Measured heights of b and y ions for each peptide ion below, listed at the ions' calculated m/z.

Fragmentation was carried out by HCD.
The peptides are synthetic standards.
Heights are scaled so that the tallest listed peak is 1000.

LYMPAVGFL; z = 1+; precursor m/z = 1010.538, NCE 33
277.155 / 1000 [b2]; 279.170 / 299 [y2]; 336.192 / 154 [y3]; 408.195 / 103 [b3]; 435.260 / 187 [y4]
576.285 / 88 [b5]; 603.350 / 754 [y6]

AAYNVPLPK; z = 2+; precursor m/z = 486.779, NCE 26
143.081 / 356 [b2]; 147.113 / 89 [y1]; 244.166 / 536 [y2]; 306.145 / 79 [b3]; 357.250 / 66 [y3]
415.742 / 459 [y7++]; 420.188 / 79 [b4]; 451.261 / 72 [y8++]; 454.302 / 891 [y4]; 519.256 / 120 [b5]
553.371 / 393 [y5]; 616.309 / 17 [b6]; 667.414 / 868 [y6]; 729.393 / 73 [b7]; 830.477 / 1000 [y7]
901.514 / 102 [y8]

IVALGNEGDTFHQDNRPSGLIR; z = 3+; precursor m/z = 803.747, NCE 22
175.119 / 36 [y1]; 213.160 / 555 [b2]; 284.197 / 646 [b3]; 397.281 / 163 [b4]; 454.302 / 63 [b5]
456.772 / 172 [y8++]; 514.286 / 19 [y9++]; 568.345 / 29 [b6]; 578.315 / 42 [y10++]; 646.845 / 61 [y11++]
697.388 / 47 [b7]; 720.379 / 48 [y12++]; 770.903 / 151 [y13++]; 828.416 / 63 [y14++]; 856.927 / 356 [y15++]
869.436 / 27 [b9]; 921.448 / 166 [y16++]; 978.470 / 255 [y17++]; 1006.980 / 1000 [y18++]; 1063.522 / 386 [y19++]
1099.041 / 789 [y20++]; 1497.697 / 37 [b14]

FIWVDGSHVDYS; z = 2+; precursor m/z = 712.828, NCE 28
106.050 / 42 [y1]; 261.160 / 609 [b2]; 269.113 / 137 [y2]; 440.178 / 53 [y8++]; 447.239 / 333 [b3]
471.727 / 11 [b8++]; 483.209 / 9 [y4]; 546.307 / 79 [b4]; 578.775 / 40 [b10++]; 582.751 / 195 [y10++]
620.267 / 118 [y5]; 639.293 / 16 [y11++]; 661.334 / 14 [b5]; 707.299 / 31 [y6]; 764.321 / 217 [y7]
879.348 / 733 [y8]; 942.447 / 31 [b8]; 978.416 / 514 [y9]; 1041.515 / 38 [b9]; 1156.542 / 123 [b10]
1164.496 / 1000 [y10]; 1277.580 / 37 [y11]

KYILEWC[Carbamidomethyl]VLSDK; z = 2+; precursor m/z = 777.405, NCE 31
147.113 / 285 [y1]; 262.140 / 212 [y2]; 292.166 / 304 [b2]; 349.172 / 543 [y3]; 405.250 / 318 [b3]
462.256 / 365 [y4]; 518.334 / 262 [b4]; 561.324 / 245 [y5]; 647.376 / 188 [b5]; 721.355 / 352 [y6]
907.434 / 764 [y7]; 993.486 / 67 [b7]; 1036.477 / 654 [y8]; 1092.555 / 181 [b8]; 1149.561 / 1000 [y9]
1205.639 / 78 [b9]; 1262.645 / 830 [y10]; 1425.708 / 335 [y11]

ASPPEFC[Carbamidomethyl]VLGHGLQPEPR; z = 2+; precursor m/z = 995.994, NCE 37
175.119 / 184 [y1]; 272.172 / 923 [y2]; 498.267 / 448 [y4]; 626.326 / 59 [y5]; 739.410 / 59 [y6]
755.385 / 56 [y13++]; 796.431 / 449 [y7]; 819.906 / 44 [y14++]; 868.433 / 251 [y15++]; 916.959 / 678 [y16++]
933.490 / 356 [y8]; 990.512 / 1000 [y9]; 1103.596 / 781 [y10]; 1202.664 / 329 [y11]; 1362.695 / 422 [y12]
1509.763 / 264 [y13]; 1638.806 / 56 [y14]; 1735.858 / 378 [y15]

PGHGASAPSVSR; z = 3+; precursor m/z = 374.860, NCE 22
175.119 / 10 [y1]; 181.113 / 7 [y3++]; 210.603 / 35 [b5++]; 254.119 / 93 [b6++]; 262.151 / 48 [y2]
273.156 / 1000 [y5++]; 289.638 / 125 [b7++]; 292.140 / 14 [b3]; 308.674 / 23 [y6++]; 338.164 / 20 [b8++]
349.162 / 15 [b4]; 361.219 / 90 [y3]; 381.680 / 15 [b9++]; 420.199 / 59 [b5]; 448.251 / 284 [y4]
507.231 / 84 [b6]; 513.260 / 5 [y11++]; 545.304 / 494 [y5]; 578.268 / 303 [b7]; 616.341 / 12 [y6]
703.373 / 12 [y7]; 762.353 / 8 [b9]

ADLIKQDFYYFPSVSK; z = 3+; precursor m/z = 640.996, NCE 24
147.113 / 11 [y1]; 187.071 / 75 [b2]; 234.145 / 54 [y2]; 259.153 / 88 [y5++]; 300.155 / 125 [b3]
332.687 / 135 [y6++]; 333.213 / 10 [y3]; 392.714 / 48 [b7++]; 413.239 / 64 [b4]; 414.219 / 109 [y7++]
420.245 / 41 [y4]; 466.248 / 76 [b8++]; 495.750 / 75 [y8++]; 517.298 / 1000 [y5]; 541.334 / 11 [b5]
547.779 / 78 [b9++]; 569.284 / 4 [y9++]; 629.311 / 39 [b10++]; 664.366 / 684 [y6]; 669.393 / 19 [b6]
690.827 / 3 [y11++]; 702.845 / 9 [b11++]; 751.372 / 2 [b12++]; 754.875 / 123 [y12++]; 784.420 / 181 [b7]
811.417 / 99 [y13++]; 827.430 / 770 [y7]; 844.422 / 4 [b14++]; 867.959 / 91 [y14++]; 887.938 / 2 [b15++]
925.472 / 35 [y15++]; 931.488 / 452 [b8]; 990.493 / 191 [y8]; 1094.552 / 281 [b9]; 1137.562 / 6 [y9]
1252.589 / 6 [y10]; 1257.615 / 91 [b10]; 1380.647 / 8 [y11]; 1404.683 / 13 [b11]

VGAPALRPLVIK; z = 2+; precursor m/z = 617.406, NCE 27
147.113 / 264 [y1]; 157.097 / 146 [b2]; 228.134 / 123 [b3]; 260.197 / 268 [y2]; 325.187 / 16 [b4]
359.265 / 36 [y3]; 396.224 / 15 [b5]; 438.277 / 36 [b9++]; 487.811 / 129 [b10++]; 503.842 / 1000 [y9++]
509.308 / 14 [b6]; 539.361 / 226 [y10++]; 544.353 / 28 [b11++]; 567.872 / 205 [y11++]; 569.402 / 55 [y5]
665.409 / 62 [b7]; 725.503 / 38 [y6]; 838.587 / 38 [y7]; 875.546 / 67 [b9]; 909.624 / 35 [y8]
974.615 / 439 [b10]; 1006.677 / 222 [y9]; 1077.714 / 12 [y10]; 1087.699 / 276 [b11]; 1134.736 / 51 [y11]

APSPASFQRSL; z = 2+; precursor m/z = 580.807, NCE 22
169.097 / 286 [b2]; 219.134 / 28 [y2]; 256.129 / 572 [b3]; 353.182 / 29 [b4]; 375.235 / 66 [y3]
424.219 / 86 [b5]; 453.246 / 1000 [y8++]; 471.743 / 71 [b9++]; 496.762 / 864 [y9++]; 503.294 / 78 [y4]
511.251 / 41 [b6]; 515.259 / 89 [b10++]; 545.288 / 748 [y10++]; 650.362 / 117 [y5]; 658.320 / 38 [b7]
737.394 / 268 [y6]; 786.378 / 35 [b8]; 808.431 / 145 [y7]; 905.484 / 926 [y8]; 992.516 / 607 [y9]

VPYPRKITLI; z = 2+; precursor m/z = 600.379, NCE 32
132.102 / 125 [y1]; 197.128 / 307 [b2]; 245.186 / 121 [y2]; 360.192 / 70 [b3]; 420.787 / 62 [y7++]
478.290 / 52 [b8++]; 502.319 / 72 [y8++]; 534.832 / 160 [b9++]; 550.845 / 1000 [y9++]; 741.441 / 56 [b6]
840.567 / 494 [y7]; 854.525 / 98 [b7]; 955.572 / 60 [b8]; 1003.630 / 334 [y8]; 1100.683 / 244 [y9]

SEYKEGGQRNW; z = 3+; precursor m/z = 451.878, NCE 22
205.097 / 14 [y1]; 217.082 / 169 [b2]; 302.154 / 3 [y4++]; 319.140 / 5 [y2]; 319.145 / 5 [b5++]
330.664 / 2 [y5++]; 347.656 / 2 [b6++]; 359.175 / 2 [y6++]; 376.167 / 2 [b7++]; 380.145 / 4 [b3]
440.196 / 17 [b8++]; 475.241 / 16 [y3]; 487.744 / 58 [y8++]; 518.246 / 8 [b9++]; 569.275 / 1000 [y9++]
575.268 / 60 [b10++]; 603.300 / 10 [y4]; 633.797 / 100 [y10++]; 637.283 / 2 [b5]; 660.321 / 8 [y5]
694.304 / 3 [b6]; 717.343 / 23 [y6]; 751.326 / 2 [b7]; 846.385 / 41 [y7]

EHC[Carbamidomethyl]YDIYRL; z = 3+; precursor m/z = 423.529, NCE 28
132.102 / 31 [y1]; 226.137 / 10 [y3++]; 267.109 / 155 [b2]; 282.679 / 18 [y4++]; 288.203 / 122 [y2]
353.118 / 20 [b5++]; 427.139 / 154 [b3]; 451.266 / 1000 [y3]; 564.350 / 320 [y4]; 590.203 / 51 [b4]
679.377 / 92 [y5]; 705.230 / 239 [b5]; 818.314 / 10 [b6]

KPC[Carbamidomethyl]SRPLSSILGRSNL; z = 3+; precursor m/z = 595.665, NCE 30
132.102 / 29 [y1]; 226.155 / 33 [b2]; 246.145 / 4 [y2]; 315.163 / 15 [b5++]; 330.195 / 8 [y6++]
333.177 / 3 [y3]; 386.186 / 4 [b3]; 386.737 / 3 [y7++]; 420.231 / 7 [b7++]; 463.747 / 12 [b8++]
507.263 / 19 [b9++]; 546.299 / 82 [y5]; 563.805 / 34 [b10++]; 578.838 / 4 [y11++]; 620.348 / 25 [b11++]
629.319 / 6 [b5]; 648.858 / 4 [b12++]; 656.888 / 8 [y12++]; 659.383 / 89 [y6]; 700.404 / 62 [y13++]
780.420 / 204 [y14++]; 828.946 / 1000 [y15++]; 859.500 / 11 [y8]; 946.532 / 16 [y9]; 1156.668 / 12 [y11]